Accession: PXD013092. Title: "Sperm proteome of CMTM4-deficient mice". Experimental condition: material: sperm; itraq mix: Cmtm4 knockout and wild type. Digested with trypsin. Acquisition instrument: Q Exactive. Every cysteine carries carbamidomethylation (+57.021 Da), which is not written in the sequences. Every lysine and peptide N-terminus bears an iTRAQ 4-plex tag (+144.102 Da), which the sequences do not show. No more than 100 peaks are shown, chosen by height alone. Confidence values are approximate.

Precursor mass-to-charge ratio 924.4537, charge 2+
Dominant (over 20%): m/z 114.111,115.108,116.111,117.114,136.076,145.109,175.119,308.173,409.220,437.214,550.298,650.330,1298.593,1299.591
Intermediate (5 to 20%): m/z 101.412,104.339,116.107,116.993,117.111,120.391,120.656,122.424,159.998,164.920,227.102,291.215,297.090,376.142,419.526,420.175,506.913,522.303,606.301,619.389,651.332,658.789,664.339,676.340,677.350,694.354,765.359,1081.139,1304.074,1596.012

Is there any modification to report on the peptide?
No, nothing to report.

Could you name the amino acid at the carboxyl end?
R, arginine.

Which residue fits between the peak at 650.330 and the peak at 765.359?
gap=115.029; residue=aspartate (D); residue mass=115.027

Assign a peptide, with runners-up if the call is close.
1. YELGSIFEDTCLTR | 99%

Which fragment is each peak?
114.111: tag reporter | 115.108: tag reporter | 116.107: tag reporter | 116.111: tag reporter | 117.111: tag reporter | 117.114: tag reporter | 136.076: Imm-Y | 145.109: tag ion | 175.119: y1 | 308.173: b1 | 409.220: a2 | 437.214: b2 | 522.303: a3 | 550.298: b3 | 650.330: y5 | 651.332: y5 isotope | 676.340: b5-H2O | 694.354: b5 | 765.359: y6 | 1298.593: y11 | 1299.591: y11 isotope